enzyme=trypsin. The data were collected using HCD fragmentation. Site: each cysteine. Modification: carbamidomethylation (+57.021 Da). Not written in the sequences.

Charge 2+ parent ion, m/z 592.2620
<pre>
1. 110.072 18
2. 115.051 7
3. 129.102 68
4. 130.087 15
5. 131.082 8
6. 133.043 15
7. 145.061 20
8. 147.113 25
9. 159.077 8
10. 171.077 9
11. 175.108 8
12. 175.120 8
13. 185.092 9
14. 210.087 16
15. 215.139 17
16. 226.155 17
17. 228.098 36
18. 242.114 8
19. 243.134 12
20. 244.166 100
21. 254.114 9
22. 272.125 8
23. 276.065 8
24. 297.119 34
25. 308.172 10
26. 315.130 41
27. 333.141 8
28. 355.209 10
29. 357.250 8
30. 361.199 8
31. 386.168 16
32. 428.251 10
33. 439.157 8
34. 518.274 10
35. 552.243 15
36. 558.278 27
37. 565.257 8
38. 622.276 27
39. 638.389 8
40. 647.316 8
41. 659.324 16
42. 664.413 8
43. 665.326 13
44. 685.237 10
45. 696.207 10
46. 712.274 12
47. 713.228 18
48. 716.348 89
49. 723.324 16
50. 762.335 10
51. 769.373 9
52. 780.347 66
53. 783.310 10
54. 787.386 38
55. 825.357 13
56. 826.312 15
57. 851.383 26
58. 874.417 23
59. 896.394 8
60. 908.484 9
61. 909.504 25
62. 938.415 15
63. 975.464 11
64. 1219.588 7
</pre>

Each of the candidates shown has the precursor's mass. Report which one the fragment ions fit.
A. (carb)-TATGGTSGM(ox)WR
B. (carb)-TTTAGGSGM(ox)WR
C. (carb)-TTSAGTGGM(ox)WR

Candidate C. Matches among the b and y ions: 4 for A, 5 for B and 10 for C.

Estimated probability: 90%
Identified fragments:
m/z 145.06: b_1
m/z 175.12: y_1
m/z 228.10: b_2-H2O
m/z 315.13: b_3-H2O
m/z 333.14: b_3
m/z 361.20: y_2
m/z 386.17: b_4-H2O
m/z 558.28: y_5-CH4SO
m/z 565.26: y_4
m/z 622.28: y_5
m/z 659.32: y_6-CH4SO
m/z 716.35: y_7-CH4SO
m/z 723.32: y_6
m/z 762.34: y_7-H2O
m/z 780.35: y_7
m/z 787.39: y_8-CH4SO
m/z 851.38: y_8
m/z 874.42: y_9-CH4SO
m/z 938.42: y_9
m/z 975.46: y_10-CH4SO